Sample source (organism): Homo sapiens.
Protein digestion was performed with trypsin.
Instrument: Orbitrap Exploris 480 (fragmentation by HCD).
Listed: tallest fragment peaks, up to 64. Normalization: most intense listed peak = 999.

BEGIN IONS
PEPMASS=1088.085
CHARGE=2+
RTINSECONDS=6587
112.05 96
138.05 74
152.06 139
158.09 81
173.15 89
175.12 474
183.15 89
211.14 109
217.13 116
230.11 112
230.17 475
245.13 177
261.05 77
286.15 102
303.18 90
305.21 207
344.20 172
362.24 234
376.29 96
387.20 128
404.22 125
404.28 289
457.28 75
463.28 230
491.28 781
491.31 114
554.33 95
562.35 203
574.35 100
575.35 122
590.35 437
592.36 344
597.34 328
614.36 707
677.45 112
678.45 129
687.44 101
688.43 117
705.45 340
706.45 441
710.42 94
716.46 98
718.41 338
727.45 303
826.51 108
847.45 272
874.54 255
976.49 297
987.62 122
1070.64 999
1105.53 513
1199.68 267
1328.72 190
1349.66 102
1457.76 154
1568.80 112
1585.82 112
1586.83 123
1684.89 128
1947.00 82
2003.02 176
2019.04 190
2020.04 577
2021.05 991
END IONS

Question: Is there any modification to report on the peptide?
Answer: Yes, it bears a TMTpro tag on the N-terminus.

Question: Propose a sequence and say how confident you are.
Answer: (+304.21)-GEVQEEEPFVLPLTQR
Posterior probability: 99%

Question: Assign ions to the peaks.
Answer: 1070.64: y(9), 491.28: b(2), 614.36: y(5), 1105.53: b(7), 175.12: y(1), 590.35: b(3), 718.41: b(4), 597.34: y(5)-NH3, 727.45: y(6), 976.49: b(6), 847.45: b(5), 1199.68: y(10), 362.24: b(1), 463.28: a(2), 305.21: tag ion, 562.35: a(3), 1328.72: y(11), 245.13: int. PF, 344.20: int. PFV, 1457.76: y(12), 1684.89: y(14), 387.20: y(3)-NH3, 404.22: y(3), 1586.83: y(13) isotope, 217.13: int. PF-CO, 230.11: int. TQ, 1568.80: y(13)-NH3, 1585.82: y(13), 211.14: int. LP, 826.51: y(7), 1349.66: b(9), 286.15: y(2)-NH3, 554.33: int. PFVLP, 710.42: y(6)-NH3, 303.18: y(2), 183.15: int. LP-CO, 158.09: y(1)-NH3, 457.28: int. PFVL

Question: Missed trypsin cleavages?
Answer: No missed sites.

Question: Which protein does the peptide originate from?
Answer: Titin (TTN, Q8WZ42), residues 15665 to 15680.

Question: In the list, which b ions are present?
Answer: b1, b2, b3, b4, b5, b6, b7 and b9.